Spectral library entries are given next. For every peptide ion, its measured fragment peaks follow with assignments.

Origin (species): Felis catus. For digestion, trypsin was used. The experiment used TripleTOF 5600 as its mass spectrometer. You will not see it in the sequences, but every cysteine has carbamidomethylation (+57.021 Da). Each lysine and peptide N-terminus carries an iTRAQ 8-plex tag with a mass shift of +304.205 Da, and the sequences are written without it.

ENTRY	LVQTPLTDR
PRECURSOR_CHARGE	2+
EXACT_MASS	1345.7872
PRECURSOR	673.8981
Product m/z;Rel. Int.;Ion
141.09;14;
143.10;12;
158.09;12;y(1)-NH3
175.12;61;y(1)
201.19;28;
203.18;15;
205.19;9;
219.19;17;
249.12;11;
293.21;10;
305.20;12;
418.29;92;b(1)
451.30;17;
451.32;18;
491.29;13;
517.36;27;b(2)
517.38;10;
584.31;11;y(5)-NH3
589.33;21;
590.33;24;
590.37;9;
601.34;14;
645.42;19;b(3)
651.88;10;
664.90;14;precursor-H2O++
685.36;13;y(6)-NH3
695.39;10;
702.40;14;
704.43;14;
704.45;20;
704.47;12;
728.46;11;b(4)-H2O
736.38;12;
813.40;11;y(7)-NH3
823.41;11;
830.44;26;y(7)
912.51;11;
925.48;9;
928.55;11;
929.50;46;y(8)
929.52;33;
939.50;12;
984.50;12;
998.57;18;
1024.58;11;
1042.49;15;
1042.57;100;
1042.59;55;
1042.61;85;
1042.65;11;
1124.59;18;
1126.62;9;
1128.55;12;
1128.61;18;
1172.68;11;b(8)
1183.71;18;
1186.68;10;
1186.73;10;
1188.74;10;
1198.69;16;
1199.67;14;
1200.70;17;
1202.71;13;
1204.72;16;
Est. probability: 0.95

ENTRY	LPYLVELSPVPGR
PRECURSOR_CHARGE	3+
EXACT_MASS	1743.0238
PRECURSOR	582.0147
Product m/z;Rel. Int.;Ion
136.08;5;
141.10;10;
143.10;10;
145.10;5;
145.11;5;
147.10;8;
155.08;7;PG internal
158.09;8;y(1)-NH3
159.09;14;
166.10;10;
169.13;9;
172.11;6;
175.12;19;y(1)
185.09;6;
197.13;12;PV internal
201.18;14;
219.19;9;
227.10;6;
229.12;7;VE internal
233.13;5;
255.08;6;
261.13;8;
269.16;10;
284.16;6;SPV internal
304.22;17;
305.21;17;cleaved tag
312.17;41;y(3)-NH3
326.17;6;
329.20;40;y(3)
374.21;7;PYL internal
376.25;5;
390.30;12;a(1)
417.29;7;
418.28;40;
418.30;100;b(1)
420.24;5;
428.26;6;y(4)
451.32;6;
468.27;7;y(9)-H2O++
474.28;6;
515.35;8;b(2)
525.31;39;y(5)
525.33;17;
579.36;5;
597.38;5;
612.35;30;y(6)
650.42;13;a(3)
653.38;5;
668.43;6;
678.38;6;
678.40;38;b(3)
678.44;11;
695.42;5;
725.43;8;y(7)
725.45;14;
733.40;5;
791.48;10;
791.50;15;b(4)
836.46;8;y(8)-H2O
854.45;10;
854.48;15;y(8)
854.50;6;
953.53;7;y(9)
953.57;5;
Est. probability: 0.99

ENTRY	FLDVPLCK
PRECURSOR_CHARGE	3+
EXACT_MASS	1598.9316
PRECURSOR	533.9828
Product m/z;Rel. Int.;Ion
129.10;2;
130.09;2;
133.04;4;imm C(cam)
139.09;4;
141.10;4;
143.11;9;
145.10;4;
145.11;5;
147.11;3;
149.12;3;
157.10;1;
159.10;2;
175.09;1;
183.15;17;PL-CO internal
201.18;16;
203.18;7;
205.19;6;
211.15;5;PL internal
213.11;2;
215.12;3;
219.19;9;
221.19;4;
223.20;5;
229.12;4;LD internal
233.13;2;
304.22;3;
305.21;9;cleaved tag
305.22;2;
330.13;2;
371.17;1;
389.15;1;
391.15;2;
393.16;3;
404.28;5;
418.29;1;
424.28;6;a(1)
451.28;2;
451.32;20;y(1)
452.28;28;b(1)
453.30;2;
517.35;2;
517.37;2;
537.37;4;a(2)
565.36;10;b(2)
565.39;2;
594.32;2;y(2)-NH3
611.35;29;y(2)
611.35;1;
646.39;2;
646.41;4;
679.37;2;
679.39;4;
680.39;100;b(3)
681.43;2;
724.40;5;
724.43;9;y(3)
751.44;2;
751.47;3;a(4)
779.41;2;
779.45;12;b(4)
779.48;5;
821.47;7;
821.50;2;y(4)
821.50;4;
Est. probability: 0.99

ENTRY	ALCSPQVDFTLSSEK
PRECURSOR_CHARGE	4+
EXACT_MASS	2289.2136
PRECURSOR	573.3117
Product m/z;Rel. Int.;Ion
133.04;17;imm C(cam)
136.08;30;
139.09;8;
141.09;10;
143.10;15;
143.11;9;
145.11;14;
147.11;9;
159.10;7;
163.11;8;
175.12;9;
183.11;9;
187.15;9;
201.18;42;
203.19;29;
205.19;18;
219.20;31;
221.20;12;
223.20;10;
226.12;38;
229.12;7;
235.11;14;
304.23;9;
305.20;18;
305.21;11;cleaved tag
305.22;16;
325.19;12;PQV internal
346.14;12;
375.24;9;
376.24;100;b(1)
376.27;10;
404.28;14;
418.30;34;
423.19;7;
440.21;11;
440.22;11;
440.26;8;
451.30;7;
451.32;41;y(1)
452.31;9;
461.32;7;
461.34;9;a(2)
469.22;7;
489.31;16;
489.34;35;b(2)
508.32;8;
508.34;10;
544.38;9;
558.34;18;
558.36;16;
558.38;9;
562.33;7;
580.34;9;
649.34;11;
649.36;11;b(3)
667.38;14;y(3)
687.40;7;
708.40;8;a(4)
718.38;8;b(4)-H2O
718.40;12;
736.39;31;b(4)
754.42;11;y(4)
754.45;8;
961.50;9;b(6)
Est. probability: 0.90

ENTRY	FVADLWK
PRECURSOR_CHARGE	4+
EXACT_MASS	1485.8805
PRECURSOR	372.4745
Product m/z;Rel. Int.;Ion
129.10;10;
130.07;12;
130.09;16;
132.08;15;
141.10;10;
143.11;26;
145.11;15;
159.09;100;imm W
170.06;26;
187.08;12;
188.15;9;
201.12;16;
201.18;19;
201.19;25;
203.18;32;
205.19;22;
217.13;13;y(4)++++
219.20;16;
223.20;12;
267.00;48;
268.00;63;
282.05;15;
286.01;13;
304.22;10;
305.20;7;
305.20;34;
313.20;6;
322.24;6;
356.08;16;
357.07;7;
424.28;16;
424.29;16;a(1)
444.28;32;
444.30;10;
451.27;6;
451.31;56;y(1)
451.34;9;
452.28;39;b(1)
529.31;4;
531.32;4;
551.35;18;b(2)
558.36;4;
620.37;6;y(2)-NH3
637.39;15;y(2)
676.40;6;
677.42;28;
677.43;12;
678.41;14;
688.39;5;
705.42;7;
705.43;12;
707.38;3;
737.42;7;b(4)
824.51;29;
Est. probability: 0.99

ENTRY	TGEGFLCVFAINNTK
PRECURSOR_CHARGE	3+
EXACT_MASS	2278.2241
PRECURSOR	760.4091
Product m/z;Rel. Int.;Ion
133.04;19;imm C(cam)
139.09;14;
141.10;17;
143.10;17;
145.10;13;
147.11;11;
201.18;42;
203.18;21;
205.19;17;
219.19;41;
221.20;16;
223.20;25;
305.21;24;
330.16;20;
406.26;18;b(1)
418.29;12;
433.27;16;
451.29;14;
451.32;47;y(1)
463.28;11;b(2)
532.35;19;
539.30;12;
552.37;27;y(2)
564.40;16;
592.32;23;b(3)
647.37;14;
648.35;15;
649.31;15;
649.34;73;b(4)
649.37;16;y(3)-NH3
666.40;19;y(3)
702.43;18;
746.41;14;
763.40;11;
763.44;11;
768.42;23;a(5)
778.41;14;b(5)-H2O
780.43;32;
796.38;39;
796.42;100;b(5)
847.47;11;
848.48;14;
876.53;17;
881.49;26;
893.55;14;y(5)
909.48;46;
909.51;40;b(6)
964.59;18;y(6)
977.51;13;
978.50;36;
978.54;29;
978.57;20;
979.49;14;
1001.57;14;
1041.51;20;
1045.58;26;
1069.49;26;
1069.53;50;b(7)
1069.57;28;
1077.59;16;
1111.62;13;
1168.57;17;
1168.61;29;b(8)
1386.70;12;b(10)
Est. probability: 0.99